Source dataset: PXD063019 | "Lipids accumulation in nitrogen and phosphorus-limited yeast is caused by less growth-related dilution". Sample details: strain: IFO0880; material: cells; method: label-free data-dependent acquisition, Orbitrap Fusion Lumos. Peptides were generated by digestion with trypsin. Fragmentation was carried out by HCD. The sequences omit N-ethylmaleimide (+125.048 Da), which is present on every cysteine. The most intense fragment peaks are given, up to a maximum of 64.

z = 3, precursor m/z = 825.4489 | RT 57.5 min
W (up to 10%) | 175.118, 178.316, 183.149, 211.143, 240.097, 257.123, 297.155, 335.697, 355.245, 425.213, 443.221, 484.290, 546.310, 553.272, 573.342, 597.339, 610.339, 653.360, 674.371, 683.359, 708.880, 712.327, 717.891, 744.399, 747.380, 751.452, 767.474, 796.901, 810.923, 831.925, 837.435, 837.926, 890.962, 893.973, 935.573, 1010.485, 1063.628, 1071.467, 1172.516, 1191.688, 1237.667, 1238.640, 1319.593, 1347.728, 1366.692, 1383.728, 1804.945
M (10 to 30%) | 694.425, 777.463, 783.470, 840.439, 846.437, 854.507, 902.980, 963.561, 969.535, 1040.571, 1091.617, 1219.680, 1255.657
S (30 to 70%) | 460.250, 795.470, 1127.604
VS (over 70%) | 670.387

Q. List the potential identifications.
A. VVREPLTPAQQQSADALPLPSTR (firm)

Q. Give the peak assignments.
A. y1 175.118, y4 460.250, y6 670.387, y6^2 335.697, y7 783.470, y8 854.507, y9 969.535, y10 1040.571, y11 1127.604, y12 1255.657, y13 1383.728, y16^2 840.439, y17^2 890.962, b3 355.245, b4 484.290, b6 694.425, b7 795.470, b9 963.561, b10 1091.617, b10^2 546.310, b11 1219.680, b11^2 610.339, b12 1347.728, b12^2 674.371, b13^2 717.891, b15^2 810.923, b16^2 846.437, b17 1804.945, b17^2 902.980, y4-NH3 443.221, y6-NH3 653.360, y12-NH3 1238.640, y13-NH3 1366.692, y13-H2O^2 683.359, y16-NH3^2 831.925, b7-H2O 777.463, b13-H2O^2 708.880, b14-H2O^2 744.399, b16-H2O^2 837.435, b16-NH3^2 837.926, b17-H2O^2 893.973, a7 767.474, a10 1063.628, a11 1191.688, p^2 1237.667, int. PL-CO 183.149, int. PL 211.143, int. QQ 257.123, int. PAQ 297.155, int. PAQQ 425.213, int. PAQQQ 553.272

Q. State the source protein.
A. BY PROTMAP: gi|472588206|gb|EMS25678.1| pentatricopeptide repeat protein [Rhodosporidium toruloides NP11] gi|647395992|emb|CDR37987.1| RHTO0S03e01618g1_1 [Rhodosporidium toruloides] (FGENESH: predicted gene_8.95, A0A0K3CF99, Rhodotorula toruloides), residues 822 to 844; number of other genes with the same peptide: 1.

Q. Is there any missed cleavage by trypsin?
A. 1 skipped, after R3.

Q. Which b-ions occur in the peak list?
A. b3, b4, b6, b7, b9, b10, b11, b12, b13, b15, b16 and b17.

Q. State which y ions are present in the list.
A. y1, y4, y6, y7, y8, y9, y10, y11, y12, y13, y16 and y17.